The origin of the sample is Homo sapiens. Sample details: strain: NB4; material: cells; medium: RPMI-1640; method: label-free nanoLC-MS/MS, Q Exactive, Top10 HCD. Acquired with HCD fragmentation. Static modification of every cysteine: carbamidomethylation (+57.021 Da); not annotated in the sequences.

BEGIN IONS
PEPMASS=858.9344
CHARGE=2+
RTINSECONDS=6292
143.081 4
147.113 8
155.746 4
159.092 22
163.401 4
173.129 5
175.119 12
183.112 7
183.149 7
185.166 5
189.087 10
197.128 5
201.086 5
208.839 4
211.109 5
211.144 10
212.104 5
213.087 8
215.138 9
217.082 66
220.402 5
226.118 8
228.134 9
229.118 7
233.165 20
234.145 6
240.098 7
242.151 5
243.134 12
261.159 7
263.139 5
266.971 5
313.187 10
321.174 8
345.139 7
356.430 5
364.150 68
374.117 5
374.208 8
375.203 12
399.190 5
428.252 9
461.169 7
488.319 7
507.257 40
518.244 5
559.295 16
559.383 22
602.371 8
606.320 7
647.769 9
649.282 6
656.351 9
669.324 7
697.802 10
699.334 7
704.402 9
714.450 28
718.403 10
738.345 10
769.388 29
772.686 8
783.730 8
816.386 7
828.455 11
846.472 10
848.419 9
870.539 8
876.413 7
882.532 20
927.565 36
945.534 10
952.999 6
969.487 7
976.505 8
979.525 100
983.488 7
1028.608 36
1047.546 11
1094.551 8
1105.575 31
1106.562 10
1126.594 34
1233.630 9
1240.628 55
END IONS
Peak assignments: y1 (147.113), y2 (234.145), y3 (321.174), y4 (507.257), y5 (606.320), y6 (769.388), y8 (979.525), y9 (1126.594), y10 (1240.628), b2 (217.082), b3 (364.150), b6 (738.345), a2 (189.087), internal-PI-CO (183.149), internal-PI (211.144), internal-IN (228.134), internal-FI-CO (233.165), internal-FI (261.159), internal-YV (263.139), internal-PIY (374.208), internal-FIN (375.203), imm. W (159.092)
Best candidate: SQ[Deamidated]FINFPIYVWSSK
Est. probability: 0.99
Molecular formula: C84H117N17O22; Calculated monoisotopic mass: 1715.8559 Da; Share of listed intensity explained: 47%; Bond coverage: 11 of 13; Protein match: Endoplasmin (HSP90B1, P14625); Precursor neutral mass: 1715.854 Da